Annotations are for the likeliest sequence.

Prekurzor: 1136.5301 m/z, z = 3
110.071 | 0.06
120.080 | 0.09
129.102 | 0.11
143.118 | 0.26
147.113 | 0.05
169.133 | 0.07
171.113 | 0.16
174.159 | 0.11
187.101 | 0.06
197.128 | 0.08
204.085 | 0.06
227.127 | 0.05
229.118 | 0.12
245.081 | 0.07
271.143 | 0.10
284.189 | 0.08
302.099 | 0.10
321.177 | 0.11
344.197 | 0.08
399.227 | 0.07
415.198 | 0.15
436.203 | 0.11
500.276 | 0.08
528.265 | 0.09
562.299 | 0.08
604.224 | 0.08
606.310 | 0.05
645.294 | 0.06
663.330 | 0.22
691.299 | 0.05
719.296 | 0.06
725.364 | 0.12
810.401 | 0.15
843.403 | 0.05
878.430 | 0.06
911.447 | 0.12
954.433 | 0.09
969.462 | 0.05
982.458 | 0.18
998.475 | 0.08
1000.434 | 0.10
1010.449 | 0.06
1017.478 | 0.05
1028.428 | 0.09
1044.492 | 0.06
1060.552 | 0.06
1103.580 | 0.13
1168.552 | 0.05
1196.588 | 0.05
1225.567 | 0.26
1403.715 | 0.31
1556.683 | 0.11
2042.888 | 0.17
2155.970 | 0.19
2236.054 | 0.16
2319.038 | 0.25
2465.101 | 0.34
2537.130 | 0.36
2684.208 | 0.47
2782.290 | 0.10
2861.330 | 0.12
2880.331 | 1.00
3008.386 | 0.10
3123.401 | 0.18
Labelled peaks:
147.113  y1 +K
321.177  y3 +SS
436.203  y4 +D
606.310  y6 +GI
663.330  y7 +G
810.401  y8 +F
911.447  y9 +T
1168.552  y12 +GEA
1225.567  y13 +G
1556.683  y16 +SED
2042.888  y21
2155.970  y22 +L
2319.038  y23 +Y
2537.130  y25 +AF
2684.208  y26 +F
2880.331  y28 +PV
171.113  b2 +GL
399.227  b4 +LD
528.265  b5 +E
129.102  y1-H2O
143.118  a2
500.276  a5
169.133  PV-CO internal
197.128  PV internal
229.118  LD internal
302.099  DAD internal
344.197  PVF internal
725.364  PVFAFY internal
120.080  F immonium
Best match: GLLDEPVFAFYLGDADKSEDGGEATFGGIDSSK (0.99)
Mods: none; Precursor mass error: -1.3 ppm; Bond coverage: 18 of 32; Precursor neutral mass: 3406.568 Da

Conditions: Digestion protease: trypsin.